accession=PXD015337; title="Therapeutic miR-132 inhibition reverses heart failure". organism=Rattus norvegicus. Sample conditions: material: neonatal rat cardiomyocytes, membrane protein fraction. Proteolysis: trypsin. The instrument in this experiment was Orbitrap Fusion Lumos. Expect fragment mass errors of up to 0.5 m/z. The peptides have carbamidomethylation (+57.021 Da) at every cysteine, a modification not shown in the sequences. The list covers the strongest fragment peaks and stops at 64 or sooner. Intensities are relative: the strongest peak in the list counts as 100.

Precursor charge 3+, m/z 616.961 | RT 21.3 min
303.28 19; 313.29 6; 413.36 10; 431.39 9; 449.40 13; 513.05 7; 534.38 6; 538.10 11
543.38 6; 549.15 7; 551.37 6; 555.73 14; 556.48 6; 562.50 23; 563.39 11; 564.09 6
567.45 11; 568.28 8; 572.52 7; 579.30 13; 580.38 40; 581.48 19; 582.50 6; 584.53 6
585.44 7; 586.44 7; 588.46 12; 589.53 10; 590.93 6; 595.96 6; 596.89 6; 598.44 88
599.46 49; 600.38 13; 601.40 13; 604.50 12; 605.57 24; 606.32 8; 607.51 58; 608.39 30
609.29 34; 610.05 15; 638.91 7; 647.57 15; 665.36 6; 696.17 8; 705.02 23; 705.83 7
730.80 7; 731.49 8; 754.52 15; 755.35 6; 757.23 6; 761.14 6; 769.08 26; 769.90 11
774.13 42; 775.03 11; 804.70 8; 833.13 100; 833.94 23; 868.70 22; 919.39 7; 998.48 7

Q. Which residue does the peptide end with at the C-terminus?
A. The residue is arginine (R).

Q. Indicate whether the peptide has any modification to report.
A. No, none.

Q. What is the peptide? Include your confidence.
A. LAGAQDSMCQQIKDQR (confidence 99%)

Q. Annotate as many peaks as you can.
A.
303.28,y2
647.57,y10 2+
705.02,y11 2+
769.08,y12 2+
804.70,y13 2+
833.13,y14 2+
555.73,y14 3+
868.70,y15 2+
313.29,b4
774.13,b14 2+

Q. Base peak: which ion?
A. m/z 833.13 is labelled y14 2+, which refers to the last 14 residues (GAQDSMCQQIKDQR), charge 2+.